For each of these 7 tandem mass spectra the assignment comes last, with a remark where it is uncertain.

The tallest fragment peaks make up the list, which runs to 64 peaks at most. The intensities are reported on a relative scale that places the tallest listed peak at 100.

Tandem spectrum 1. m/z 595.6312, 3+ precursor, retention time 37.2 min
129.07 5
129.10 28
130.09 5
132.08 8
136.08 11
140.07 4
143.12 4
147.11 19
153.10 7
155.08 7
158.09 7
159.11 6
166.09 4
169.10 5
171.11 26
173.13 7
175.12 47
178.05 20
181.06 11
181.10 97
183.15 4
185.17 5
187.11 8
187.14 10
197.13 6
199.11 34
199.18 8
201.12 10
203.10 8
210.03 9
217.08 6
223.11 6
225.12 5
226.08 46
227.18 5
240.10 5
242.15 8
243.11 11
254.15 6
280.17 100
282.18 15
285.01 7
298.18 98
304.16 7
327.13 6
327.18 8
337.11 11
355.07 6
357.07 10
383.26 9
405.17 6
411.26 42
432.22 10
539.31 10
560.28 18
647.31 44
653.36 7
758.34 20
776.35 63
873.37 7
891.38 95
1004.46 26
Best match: (+26)-ATVLQNQLDESQQER 90%
Intensity explained: 70%
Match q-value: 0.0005
Observed mass: 1783.872 Da
Identified fragments: 158.09 = y1-NH3 | 171.11 = a2 | 173.13 = int. TV-CO | 175.12 = y1 | 181.10 = b2-H2O | 199.11 = b2 | 201.12 = int. TV | 217.08 = int. ES | 242.15 = int. LQ | 243.11 = int. QN | 280.17 = b3-H2O | 298.18 = b3 | 304.16 = y2 | 383.26 = a4 | 411.26 = b4 | 432.22 = y3 | 539.31 = b5 | 560.28 = y4 | 647.31 = y5 | 653.36 = b6 | 758.34 = y6-H2O | 776.35 = y6 | 873.37 = y7-H2O | 891.38 = y7 | 1004.46 = y8

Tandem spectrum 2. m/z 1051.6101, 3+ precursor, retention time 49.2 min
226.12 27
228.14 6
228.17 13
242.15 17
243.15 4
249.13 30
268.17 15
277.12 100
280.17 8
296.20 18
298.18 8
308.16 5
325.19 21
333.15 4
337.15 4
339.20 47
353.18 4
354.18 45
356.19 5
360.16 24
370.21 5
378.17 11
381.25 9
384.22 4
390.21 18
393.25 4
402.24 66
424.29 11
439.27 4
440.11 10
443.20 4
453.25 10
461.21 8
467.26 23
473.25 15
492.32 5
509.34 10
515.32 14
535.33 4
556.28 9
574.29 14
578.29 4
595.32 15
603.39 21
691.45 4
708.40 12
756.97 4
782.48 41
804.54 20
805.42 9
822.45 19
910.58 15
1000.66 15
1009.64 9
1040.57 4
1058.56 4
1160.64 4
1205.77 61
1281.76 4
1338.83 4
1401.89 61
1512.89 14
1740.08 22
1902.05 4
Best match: IM(diox)LTTPQQIQLNPLQPVPVVKPAVLPGTK 40%
Observed mass: 3151.808 Da
Identified fragments: 226.12 = int. PQ | 228.14 = int. LN | 228.17 = int. VK | 242.15 = int. QI | 249.13 = a2 | 268.17 = int. PAV | 277.12 = b2 | 296.20 = int. VPV | 325.19 = int. LNP | 339.20 = int. PLQ | 354.18 = int. PQQ | 356.19 = int. QLN | 360.16 = int. M(diox)LT-H2O | 370.21 = int. QQI | 378.17 = int. M(diox)LT | 381.25 = int. PAVL | 384.22 = y4-H2O | 390.21 = b3 | 393.25 = int. PVPV | 402.24 = y4 | 424.29 = int. PVVK | 453.25 = int. QLNP | 467.26 = int. PQQI | 473.25 = b4-H2O | 492.32 = int. PVPVV | 515.32 = y5 | 535.33 = int. PLQPV | 574.29 = b5-H2O | 603.39 = y12 2+ | 708.40 = int. PQQIQL | 756.97 = y15-NH3 2+ | 782.48 = y8 | 910.58 = y9 | 1009.64 = y10 | 1058.56 = b9 | 1205.77 = y12 | 1401.89 = y14 | 1740.08 = y17

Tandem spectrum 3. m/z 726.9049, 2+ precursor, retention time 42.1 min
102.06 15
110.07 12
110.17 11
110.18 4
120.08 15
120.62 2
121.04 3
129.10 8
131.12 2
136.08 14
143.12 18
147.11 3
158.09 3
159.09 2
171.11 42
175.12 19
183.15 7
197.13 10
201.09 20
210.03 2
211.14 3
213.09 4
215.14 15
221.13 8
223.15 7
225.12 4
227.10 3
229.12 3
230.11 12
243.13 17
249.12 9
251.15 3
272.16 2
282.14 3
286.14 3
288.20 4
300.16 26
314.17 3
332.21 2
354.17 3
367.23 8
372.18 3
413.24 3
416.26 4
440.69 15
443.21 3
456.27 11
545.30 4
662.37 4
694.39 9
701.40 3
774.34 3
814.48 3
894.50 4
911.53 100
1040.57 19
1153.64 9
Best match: VAELEPLK(fo)EQLR 90%
Intensity explained: 69%
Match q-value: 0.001
Observed mass: 1451.795 Da
Identified fragments: 102.06 = E immonium | 143.12 = a2 | 158.09 = y1-NH3 | 171.11 = b2 | 175.12 = y1 | 183.15 = int. PL-CO | 201.09 = int. AE | 211.14 = int. PL | 215.14 = int. EL-CO | 225.12 = int. EL-H2O | 227.10 = int. EP | 243.13 = int. EL | 272.16 = a3 | 282.14 = b3-H2O | 286.14 = int. K(fo)E | 288.20 = y2 | 300.16 = b3 | 314.17 = int. AEL | 354.17 = int. ELE-H2O | 367.23 = int. PLK(fo) | 372.18 = int. ELE | 413.24 = b4 | 416.26 = y3 | 456.27 = y7 2+ | 545.30 = y4 | 701.40 = y5 | 814.48 = y6 | 894.50 = y7-NH3 | 911.53 = y7 | 1040.57 = y8 | 1153.64 = y9

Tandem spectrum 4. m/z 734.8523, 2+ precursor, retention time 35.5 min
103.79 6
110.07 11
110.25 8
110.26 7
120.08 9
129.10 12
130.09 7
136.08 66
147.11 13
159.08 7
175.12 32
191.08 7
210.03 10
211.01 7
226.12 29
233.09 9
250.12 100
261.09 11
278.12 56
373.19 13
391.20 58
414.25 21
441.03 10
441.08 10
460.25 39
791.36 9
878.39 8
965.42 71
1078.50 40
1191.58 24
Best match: NYLLSSSEDGT(fo)VR 80%; else NYLLSSS(fo)EDGTVR 5%
Observed mass: 1467.690 Da
Identified fragments (top candidate): 136.08 = Y immonium | 175.12 = y1 | 250.12 = a2 | 261.09 = b2-NH3 | 278.12 = b2 | 373.19 = b3-H2O | 391.20 = b3 | 460.25 = y4 | 791.36 = y7 | 878.39 = y8 | 965.42 = y9 | 1078.50 = y10 | 1191.58 = y11

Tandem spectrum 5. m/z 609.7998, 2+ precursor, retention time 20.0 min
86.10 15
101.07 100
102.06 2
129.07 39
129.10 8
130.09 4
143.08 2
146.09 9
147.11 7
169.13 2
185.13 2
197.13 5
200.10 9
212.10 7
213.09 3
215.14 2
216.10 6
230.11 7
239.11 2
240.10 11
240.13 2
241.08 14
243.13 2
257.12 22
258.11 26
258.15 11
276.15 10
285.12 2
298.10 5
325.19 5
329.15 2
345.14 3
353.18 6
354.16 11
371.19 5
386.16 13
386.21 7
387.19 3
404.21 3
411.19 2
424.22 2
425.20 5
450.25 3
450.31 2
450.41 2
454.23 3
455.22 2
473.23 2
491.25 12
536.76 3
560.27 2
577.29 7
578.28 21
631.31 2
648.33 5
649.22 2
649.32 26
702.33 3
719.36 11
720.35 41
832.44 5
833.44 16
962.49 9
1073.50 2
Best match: GAQELAASSQQ(deam)K 98%
Intensity explained: 77%
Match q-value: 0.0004
Observed mass: 1217.585 Da
Identified fragments: 86.10 = L/I immonium | 101.07 = a2 | 102.06 = E immonium | 129.07 = b2 | 129.10 = y1-H2O | 130.09 = y1-NH3 | 143.08 = int. AA | 147.11 = y1 | 185.13 = int. LA | 200.10 = int. AQ | 212.10 = int. AAS-H2O | 215.14 = int. EL-CO | 216.10 = int. SQ | 230.11 = int. AAS | 239.11 = b3-H2O | 240.10 = b3-NH3 | 243.13 = int. EL | 257.12 = b3 | 258.11 = int. QE | 258.15 = y2-H2O | 276.15 = y2 | 329.15 = int. AQE | 345.14 = int. SQQ(deam) | 353.18 = int. QEL-H2O | 371.19 = int. QEL | 386.21 = y3-H2O | 387.19 = y3-NH3 | 404.21 = y3 | 473.23 = y4-H2O | 491.25 = y4 | 536.76 = y10-H2O 2+ | 560.27 = y5-H2O | 578.28 = y5 | 631.31 = y6-H2O | 649.32 = y6 | 720.35 = y7 | 833.44 = y8

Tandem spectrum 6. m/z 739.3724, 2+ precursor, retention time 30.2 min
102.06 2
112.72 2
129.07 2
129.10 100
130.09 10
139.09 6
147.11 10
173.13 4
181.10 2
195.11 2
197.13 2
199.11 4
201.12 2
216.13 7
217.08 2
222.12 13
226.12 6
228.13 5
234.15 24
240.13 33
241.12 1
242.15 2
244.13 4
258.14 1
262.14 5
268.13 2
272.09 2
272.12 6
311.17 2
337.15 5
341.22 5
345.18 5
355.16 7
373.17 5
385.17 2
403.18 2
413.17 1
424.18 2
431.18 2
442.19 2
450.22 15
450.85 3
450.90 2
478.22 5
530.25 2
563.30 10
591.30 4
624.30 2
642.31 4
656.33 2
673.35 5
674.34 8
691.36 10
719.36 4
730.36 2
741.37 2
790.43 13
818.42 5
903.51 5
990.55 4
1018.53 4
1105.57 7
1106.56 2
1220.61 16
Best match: EKDSS(fo)LVQLSESK 75%; else EKDS(fo)SLVQLSESK 10%
Observed mass: 1476.730 Da
Identified fragments (top candidate): 102.06 = a1 | 129.10 = y1-H2O | 130.09 = y1-NH3 | 147.11 = y1 | 173.13 = int. LS-CO | 201.12 = int. LS | 216.13 = y2-H2O | 217.08 = int. SE | 228.13 = int. VQ | 234.15 = y2 | 240.13 = b2-H2O | 241.12 = b2-NH3 | 242.15 = int. QL | 244.13 = int. KD | 258.14 = b2 | 341.22 = int. LVQ | 345.18 = a3 | 355.16 = b3-H2O | 373.17 = b3 | 431.18 = int. DSS(fo)L | 442.19 = b4-H2O | 450.22 = y4 | 563.30 = y5 | 673.35 = y6-H2O | 674.34 = y6-NH3 | 691.36 = y6 | 730.36 = precursor-H2O 2+ | 790.43 = y7 | 903.51 = y8 | 1018.53 = y9 | 1105.57 = y10 | 1220.61 = y11

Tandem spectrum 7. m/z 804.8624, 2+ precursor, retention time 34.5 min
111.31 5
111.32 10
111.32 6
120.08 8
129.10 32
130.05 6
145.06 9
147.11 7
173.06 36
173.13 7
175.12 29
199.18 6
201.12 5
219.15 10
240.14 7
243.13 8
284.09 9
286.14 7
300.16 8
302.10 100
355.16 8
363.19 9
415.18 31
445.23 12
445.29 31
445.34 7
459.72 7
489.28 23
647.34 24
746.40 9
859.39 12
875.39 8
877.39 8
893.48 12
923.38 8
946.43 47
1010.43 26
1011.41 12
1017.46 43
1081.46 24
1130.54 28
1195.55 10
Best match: DGEILASGS(fo)M(ox)DNTVR 75%; else DGEILAS(fo)GSM(ox)DNTVR 10%
Observed mass: 1607.710 Da
Identified fragments (top candidate): 145.06 = a2 | 173.06 = b2 | 173.13 = int. TV-CO | 175.12 = y1 | 201.12 = int. TV | 243.13 = int. EI | 284.09 = b3-H2O | 300.16 = int. GEI | 302.10 = b3 | 415.18 = b4 | 489.28 = y4 | 859.39 = y8-CH4SO | 923.38 = y8 | 946.43 = y9-CH4SO | 1010.43 = y9 | 1017.46 = y10-CH4SO | 1081.46 = y10 | 1130.54 = y11-CH4SO

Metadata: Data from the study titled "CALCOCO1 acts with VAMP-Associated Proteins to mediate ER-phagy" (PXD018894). Source organism: Homo sapiens. Experimental condition: strain: Flp-In T-REx HEK293; material: cell lysate; genotype: stable expression of EGFP-CALCOCO1; treatment: bait: EGFP-CALCOCO1; extract: GFP immunoprecipitate. The proteins were cleaved with trypsin. Which instrument and fragmentation? Q Exactive and HCD.